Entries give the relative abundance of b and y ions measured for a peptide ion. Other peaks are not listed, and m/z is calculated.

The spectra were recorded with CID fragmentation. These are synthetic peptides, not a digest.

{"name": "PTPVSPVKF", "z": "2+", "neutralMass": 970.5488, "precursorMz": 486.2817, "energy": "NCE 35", "mz": [166.086, 199.108, 294.181, 387.231, 395.229, 403.742, 437.755, 490.302, 577.334, 676.403, 678.382, 773.456, 806.477, 874.503], "RelativeIntensity": [3, 29, 4, 65, 4, 2, 5, 2, 10, 2, 10, 100, 4, 2], "ann": ["y1", "b2", "y2", "y7++", "b4", "b8++", "y8++", "y4", "y5", "y6", "b7", "y7", "b8", "y8"]}

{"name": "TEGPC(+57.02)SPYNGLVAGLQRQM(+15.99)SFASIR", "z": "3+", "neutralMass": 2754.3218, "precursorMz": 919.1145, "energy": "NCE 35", "mz": [620.317, 632.234, 705.370, 740.888, 790.422, 846.964, 875.475, 892.351, 900.939, 932.497, 1014.028, 1062.555, 1063.415, 1106.071, 1111.568, 1186.086, 1234.570, 1263.123], "RelativeIntensity": [2, 4, 7, 9, 4, 2, 11, 5, 4, 5, 4, 100, 47, 45, 2, 9, 7, 18], "ann": ["y10++", "b6", "y12++", "y13++", "y14++", "y15++", "y16++", "b8", "b17++", "y17++", "y18++", "y19++", "b10", "y20++", "y9", "y21++", "b23++", "y23++"]}

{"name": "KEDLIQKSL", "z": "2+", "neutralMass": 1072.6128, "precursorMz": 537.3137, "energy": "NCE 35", "mz": [219.134, 243.632, 258.145, 347.229, 373.172, 428.250, 471.766, 473.266, 475.287, 486.256, 588.372, 599.340, 701.456, 727.398, 816.483, 855.493, 942.525, 945.525], "RelativeIntensity": [31, 2, 12, 33, 27, 6, 100, 1, 27, 14, 18, 51, 27, 55, 30, 92, 1, 37], "ann": ["y2", "b4++", "b2", "y3", "b3", "b7++", "b8++", "y8++", "y4", "b4", "y5", "b5", "y6", "b6", "y7", "b7", "b8", "y8"]}

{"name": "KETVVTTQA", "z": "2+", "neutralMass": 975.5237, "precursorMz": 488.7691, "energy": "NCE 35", "mz": [218.114, 229.634, 258.145, 319.161, 359.193, 380.216, 420.209, 444.245, 458.261, 519.277, 557.329, 618.346, 658.377, 719.393, 759.425, 887.483], "RelativeIntensity": [14, 7, 2, 16, 5, 5, 74, 55, 41, 24, 100, 3, 29, 2, 23, 5], "ann": ["y2", "b4++", "b2", "y3", "b3", "b7++", "y4", "b8++", "b4", "y5", "b5", "y6", "b6", "y7", "b7", "b8"]}